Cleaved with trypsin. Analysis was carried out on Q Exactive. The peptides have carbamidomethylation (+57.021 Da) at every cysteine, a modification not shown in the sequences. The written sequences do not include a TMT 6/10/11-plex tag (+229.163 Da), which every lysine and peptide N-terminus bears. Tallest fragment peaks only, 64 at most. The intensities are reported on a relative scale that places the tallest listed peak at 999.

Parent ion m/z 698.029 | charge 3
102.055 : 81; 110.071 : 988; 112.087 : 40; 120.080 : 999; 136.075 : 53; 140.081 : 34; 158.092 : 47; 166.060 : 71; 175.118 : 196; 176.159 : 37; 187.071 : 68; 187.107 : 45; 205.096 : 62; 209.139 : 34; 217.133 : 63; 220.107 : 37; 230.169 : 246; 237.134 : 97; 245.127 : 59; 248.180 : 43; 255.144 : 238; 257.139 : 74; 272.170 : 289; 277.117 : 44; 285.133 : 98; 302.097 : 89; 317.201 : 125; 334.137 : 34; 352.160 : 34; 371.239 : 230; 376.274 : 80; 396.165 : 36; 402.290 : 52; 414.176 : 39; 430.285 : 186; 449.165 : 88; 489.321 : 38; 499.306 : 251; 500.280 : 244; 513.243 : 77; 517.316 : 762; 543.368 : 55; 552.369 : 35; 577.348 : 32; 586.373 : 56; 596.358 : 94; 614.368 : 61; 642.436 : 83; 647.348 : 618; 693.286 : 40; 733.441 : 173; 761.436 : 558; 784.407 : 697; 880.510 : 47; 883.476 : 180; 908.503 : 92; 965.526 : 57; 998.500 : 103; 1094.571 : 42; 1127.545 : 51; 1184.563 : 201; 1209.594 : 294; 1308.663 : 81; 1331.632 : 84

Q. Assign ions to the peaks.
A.
  102.055 immonium E
  110.071 immonium H
  112.087 immonium R-NH3
  120.080 immonium F
  158.092 y(1)-NH3
  175.118 y(1)
  187.071 internal-GE
  205.096 internal-FG
  209.139 internal-VH-CO
  217.133 internal-PF-CO
  230.169 whole tag
  237.134 internal-VH
  245.127 internal-PF
  255.144 y(2)-NH3
  257.139 internal-HF-CO
  272.170 y(2)
  277.117 internal-FE
  285.133 internal-HF
  302.097 internal-GED
  317.201 b(1)
  334.137 internal-FGE
  352.160 internal-DVH
  371.239 y(3)
  396.165 internal-HFE-H2O
  402.290 a(2)
  414.176 internal-HFE
  430.285 b(2)
  449.165 internal-FGED
  489.321 a(3)
  499.306 b(3)-H2O
  500.280 y(4)
  513.243 internal-VHFE
  517.316 b(3)
  586.373 a(4)
  596.358 b(4)-H2O
  614.368 b(4)
  647.348 y(5)
  693.286 internal-PFFGED
  733.441 a(5)
  761.436 b(5)
  784.407 y(6)
  880.510 a(6)
  883.476 y(7)
  908.503 b(6)
  965.526 b(7)
  998.500 y(8)
  1094.571 b(8)
  1127.545 y(9)
  1184.563 y(10)
  1209.594 b(9)
  1308.663 b(10)
  1331.632 y(11)

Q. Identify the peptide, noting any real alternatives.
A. SLSPFFGEDVHFEVPR, 99%

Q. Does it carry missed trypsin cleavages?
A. No, none.

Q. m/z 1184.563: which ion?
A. That peak, m/z 1184.563, is y(10): the last 10 residues (GEDVHFEVPR), charge 1+.